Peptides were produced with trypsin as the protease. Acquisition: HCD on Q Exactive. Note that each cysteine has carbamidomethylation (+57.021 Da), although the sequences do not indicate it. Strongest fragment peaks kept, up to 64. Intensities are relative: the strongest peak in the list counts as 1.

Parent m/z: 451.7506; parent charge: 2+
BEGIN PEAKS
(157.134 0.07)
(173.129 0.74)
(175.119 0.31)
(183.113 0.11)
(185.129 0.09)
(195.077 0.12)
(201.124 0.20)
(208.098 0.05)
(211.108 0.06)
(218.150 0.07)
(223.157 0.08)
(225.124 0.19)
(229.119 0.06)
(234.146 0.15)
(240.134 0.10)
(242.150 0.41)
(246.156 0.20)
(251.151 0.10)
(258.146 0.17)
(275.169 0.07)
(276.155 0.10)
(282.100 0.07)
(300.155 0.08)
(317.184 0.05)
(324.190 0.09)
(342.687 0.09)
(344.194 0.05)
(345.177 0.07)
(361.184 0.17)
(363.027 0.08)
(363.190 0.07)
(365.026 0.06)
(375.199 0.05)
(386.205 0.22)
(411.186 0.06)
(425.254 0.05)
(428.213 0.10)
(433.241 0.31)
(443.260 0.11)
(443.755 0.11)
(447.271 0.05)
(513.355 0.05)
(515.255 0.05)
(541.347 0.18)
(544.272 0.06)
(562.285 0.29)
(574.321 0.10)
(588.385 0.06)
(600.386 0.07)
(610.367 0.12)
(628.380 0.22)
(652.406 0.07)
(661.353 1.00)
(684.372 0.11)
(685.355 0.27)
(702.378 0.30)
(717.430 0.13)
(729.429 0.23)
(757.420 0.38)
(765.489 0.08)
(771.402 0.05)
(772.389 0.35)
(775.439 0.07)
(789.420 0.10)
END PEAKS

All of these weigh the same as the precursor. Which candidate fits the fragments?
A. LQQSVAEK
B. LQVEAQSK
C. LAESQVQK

Selected: B, LQVEAQSK. Series b and y, matched ions: 4 for A, 6 for B and 3 for C.

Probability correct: 99%
Peak labels: 661.353 = y6; 242.150 = b2; 772.389 = y7-NH3; 433.241 = y4; 562.285 = y5; 386.205 = y7-H2O++; 225.124 = b2-NH3; 234.146 = y2; 789.420 = y7; 428.213 = internal QVEA; 324.190 = b3-NH3; 300.155 = internal VEA; 345.177 = y3-NH3; 544.272 = y5-H2O; 344.194 = y3-H2O; 771.402 = y7-H2O
Probably co-isolated: RLASLSEK [z=2] - 276.155 = y2; 363.190 = y3; 541.347 = b5; 628.380 = b6; 757.420 = b7